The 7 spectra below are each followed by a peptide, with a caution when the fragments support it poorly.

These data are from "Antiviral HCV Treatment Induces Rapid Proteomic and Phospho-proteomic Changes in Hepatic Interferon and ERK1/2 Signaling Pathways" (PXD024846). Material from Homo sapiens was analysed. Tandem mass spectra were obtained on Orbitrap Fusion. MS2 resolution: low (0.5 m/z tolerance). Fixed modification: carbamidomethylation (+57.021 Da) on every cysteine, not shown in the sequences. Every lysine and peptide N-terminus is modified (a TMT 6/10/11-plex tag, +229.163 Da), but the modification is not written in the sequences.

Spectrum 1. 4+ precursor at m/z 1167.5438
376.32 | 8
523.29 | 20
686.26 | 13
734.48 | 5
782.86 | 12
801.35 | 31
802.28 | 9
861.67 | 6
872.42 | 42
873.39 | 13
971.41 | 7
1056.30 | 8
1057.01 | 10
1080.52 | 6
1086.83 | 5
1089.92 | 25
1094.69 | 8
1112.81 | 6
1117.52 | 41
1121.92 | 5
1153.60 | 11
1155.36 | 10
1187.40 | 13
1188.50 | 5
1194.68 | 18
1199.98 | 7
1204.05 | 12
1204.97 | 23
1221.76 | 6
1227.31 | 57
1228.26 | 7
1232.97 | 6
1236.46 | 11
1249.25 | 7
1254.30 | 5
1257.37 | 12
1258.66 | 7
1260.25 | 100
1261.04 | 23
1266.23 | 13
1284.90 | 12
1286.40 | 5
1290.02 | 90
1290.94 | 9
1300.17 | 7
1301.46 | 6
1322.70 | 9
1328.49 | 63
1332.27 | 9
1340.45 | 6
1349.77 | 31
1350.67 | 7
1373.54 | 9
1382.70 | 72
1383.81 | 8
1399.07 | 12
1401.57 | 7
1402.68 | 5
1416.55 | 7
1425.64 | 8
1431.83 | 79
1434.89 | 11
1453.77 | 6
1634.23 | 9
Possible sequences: none found

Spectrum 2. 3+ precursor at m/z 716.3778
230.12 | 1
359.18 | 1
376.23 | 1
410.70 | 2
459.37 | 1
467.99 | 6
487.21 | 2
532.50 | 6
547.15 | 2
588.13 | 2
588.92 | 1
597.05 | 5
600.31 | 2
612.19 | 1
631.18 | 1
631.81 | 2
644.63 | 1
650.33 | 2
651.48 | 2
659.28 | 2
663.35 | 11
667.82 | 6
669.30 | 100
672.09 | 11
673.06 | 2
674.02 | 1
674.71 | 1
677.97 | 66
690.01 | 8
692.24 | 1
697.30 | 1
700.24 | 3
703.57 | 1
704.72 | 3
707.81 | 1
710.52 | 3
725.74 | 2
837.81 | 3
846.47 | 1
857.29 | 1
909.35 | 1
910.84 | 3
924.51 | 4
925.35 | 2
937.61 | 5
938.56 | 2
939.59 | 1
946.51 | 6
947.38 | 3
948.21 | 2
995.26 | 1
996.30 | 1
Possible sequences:
1. EQLSTS[Phospho]EENSKK, possible
2. EQLS[Phospho]TSEENSKK, unlikely
3. EQLST[Phospho]SEENSKK, unlikely
Positional isomers that this scan does not fully resolve.
What each peak is, assuming the first:
- y4++, 467.99
- y5++, 532.50
- y9-H3PO4++, 725.74
- b4-H2O, 669.30
- b11-H3PO4++, 837.81
- parent-H2O+++, 710.52

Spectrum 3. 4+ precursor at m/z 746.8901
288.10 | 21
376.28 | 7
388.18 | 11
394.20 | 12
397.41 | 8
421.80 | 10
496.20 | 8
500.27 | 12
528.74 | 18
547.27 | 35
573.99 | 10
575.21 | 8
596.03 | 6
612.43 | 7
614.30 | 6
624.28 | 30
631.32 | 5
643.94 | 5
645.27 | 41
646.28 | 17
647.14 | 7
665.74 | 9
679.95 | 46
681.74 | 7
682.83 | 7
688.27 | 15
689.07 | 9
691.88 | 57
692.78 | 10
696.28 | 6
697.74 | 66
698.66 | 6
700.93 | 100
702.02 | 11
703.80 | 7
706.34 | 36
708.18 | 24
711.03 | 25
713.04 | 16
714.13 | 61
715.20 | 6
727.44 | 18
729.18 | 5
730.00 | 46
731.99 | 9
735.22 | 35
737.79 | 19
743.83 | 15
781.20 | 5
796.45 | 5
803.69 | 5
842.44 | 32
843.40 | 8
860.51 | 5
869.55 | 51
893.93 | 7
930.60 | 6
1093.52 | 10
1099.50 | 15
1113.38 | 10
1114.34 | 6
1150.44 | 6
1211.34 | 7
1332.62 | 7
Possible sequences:
1. GTPKPPGPPAQPPGPPNASS[Phospho]NPDLR, likely
2. GTPKPPGPPAQPPGPPNAS[Phospho]SNPDLR, unlikely
Positional isomers that this scan does not fully resolve.
What each peak is, assuming the first:
- y2, 288.10
- y4, 500.27
- y5, 614.30
- y6, 781.20
- y10, 1150.44
- y11++, 624.28
- b2, 388.18
- b4, 842.44
- b4++, 421.80
- b7++, 547.27
- b8++, 596.03
- b10++, 679.95
- b11++, 743.83
- b14++, 869.55
- y12-H2O++, 643.94
- y14-H3PO4++ or y13++, 700.93
- b7 or b19-H2O++, 1093.52
- b4 13C, 843.40

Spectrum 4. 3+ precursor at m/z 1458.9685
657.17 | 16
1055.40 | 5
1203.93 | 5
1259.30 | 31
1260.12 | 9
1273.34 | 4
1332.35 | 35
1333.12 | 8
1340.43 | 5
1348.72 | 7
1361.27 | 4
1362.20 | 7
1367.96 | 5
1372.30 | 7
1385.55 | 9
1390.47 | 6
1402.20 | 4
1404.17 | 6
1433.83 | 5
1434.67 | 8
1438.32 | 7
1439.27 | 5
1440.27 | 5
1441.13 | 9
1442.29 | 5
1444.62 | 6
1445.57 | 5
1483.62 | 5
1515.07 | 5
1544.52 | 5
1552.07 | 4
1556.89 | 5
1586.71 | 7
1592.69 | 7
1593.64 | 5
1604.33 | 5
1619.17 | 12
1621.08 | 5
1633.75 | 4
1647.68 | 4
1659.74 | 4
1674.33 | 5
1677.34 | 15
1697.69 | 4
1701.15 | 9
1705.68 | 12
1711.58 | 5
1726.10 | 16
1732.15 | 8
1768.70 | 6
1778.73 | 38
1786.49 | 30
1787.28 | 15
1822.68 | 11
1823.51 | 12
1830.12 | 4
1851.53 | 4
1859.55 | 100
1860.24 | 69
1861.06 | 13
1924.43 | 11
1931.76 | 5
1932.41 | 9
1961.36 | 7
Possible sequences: no confident match

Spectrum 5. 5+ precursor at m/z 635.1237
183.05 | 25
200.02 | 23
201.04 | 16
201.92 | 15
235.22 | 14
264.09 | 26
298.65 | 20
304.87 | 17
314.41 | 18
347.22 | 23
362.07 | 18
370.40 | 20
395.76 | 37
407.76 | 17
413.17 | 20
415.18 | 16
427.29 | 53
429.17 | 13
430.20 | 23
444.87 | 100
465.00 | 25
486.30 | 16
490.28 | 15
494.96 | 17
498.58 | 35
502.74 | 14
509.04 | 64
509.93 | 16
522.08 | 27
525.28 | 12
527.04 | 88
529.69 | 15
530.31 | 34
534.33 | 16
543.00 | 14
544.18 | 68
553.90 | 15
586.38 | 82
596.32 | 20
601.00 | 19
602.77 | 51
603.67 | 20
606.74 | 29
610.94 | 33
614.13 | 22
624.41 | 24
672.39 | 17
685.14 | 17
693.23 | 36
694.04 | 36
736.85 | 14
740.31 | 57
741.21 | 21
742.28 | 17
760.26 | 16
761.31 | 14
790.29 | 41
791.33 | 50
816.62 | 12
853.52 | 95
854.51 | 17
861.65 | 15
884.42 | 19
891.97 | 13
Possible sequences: no confident match

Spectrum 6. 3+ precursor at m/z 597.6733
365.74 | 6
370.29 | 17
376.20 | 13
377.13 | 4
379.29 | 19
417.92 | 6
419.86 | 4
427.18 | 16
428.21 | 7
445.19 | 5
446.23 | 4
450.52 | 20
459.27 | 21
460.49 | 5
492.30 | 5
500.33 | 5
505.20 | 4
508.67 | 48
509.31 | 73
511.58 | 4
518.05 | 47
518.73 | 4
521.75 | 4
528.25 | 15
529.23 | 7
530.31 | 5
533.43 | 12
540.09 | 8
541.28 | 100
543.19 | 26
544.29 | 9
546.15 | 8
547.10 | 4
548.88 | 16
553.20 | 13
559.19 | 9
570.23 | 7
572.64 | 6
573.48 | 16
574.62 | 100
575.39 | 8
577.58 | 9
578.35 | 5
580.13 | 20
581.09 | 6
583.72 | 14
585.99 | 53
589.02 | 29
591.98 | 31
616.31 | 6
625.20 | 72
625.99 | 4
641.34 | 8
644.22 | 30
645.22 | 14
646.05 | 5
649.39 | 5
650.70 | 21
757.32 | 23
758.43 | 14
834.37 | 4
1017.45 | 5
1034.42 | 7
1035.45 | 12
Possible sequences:
1. FLASVSTVLTS[Phospho]K, probable
What each peak is:
- y1, 376.20
- y2, 543.19
- y3, 644.22
- y4, 757.32
- y4++, 379.29
- b6, 834.37
- b6++, 417.92
- b8, 1034.42
- b8++, 518.05
- b9++, 574.62
- b10++, 625.20
- y2-H3PO4, 445.19
- y3-H3PO4, 546.15
- b7-H2O++, 459.27
- b8-H2O++, 508.67
- a3, 533.43
- parent-H2O+++, 591.98
- y2 13C, 544.29
- y3 13C, 645.22

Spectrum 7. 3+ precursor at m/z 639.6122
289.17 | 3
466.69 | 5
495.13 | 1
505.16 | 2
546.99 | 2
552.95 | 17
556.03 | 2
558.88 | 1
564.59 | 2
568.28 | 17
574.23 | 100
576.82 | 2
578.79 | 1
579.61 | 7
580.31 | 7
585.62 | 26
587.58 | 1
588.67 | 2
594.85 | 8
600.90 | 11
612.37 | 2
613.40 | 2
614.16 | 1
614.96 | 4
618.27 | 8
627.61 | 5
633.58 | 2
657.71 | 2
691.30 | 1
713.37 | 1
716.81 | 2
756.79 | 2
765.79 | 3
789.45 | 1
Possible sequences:
1. EKM[Oxidation]S[Phospho]GS[Phospho]ASSENR, likely
2. EKM[Oxidation]S[Phospho]GSAS[Phospho]SENR, unlikely
Positional isomers that this scan does not fully resolve.
What each peak is, assuming the first:
- y2, 289.17
- y10++, 600.90
- y5-H2O, 574.23
- b4-H3PO4++, 466.69
- b8-H3PO4++, 657.71
- b10-H3PO4++, 765.79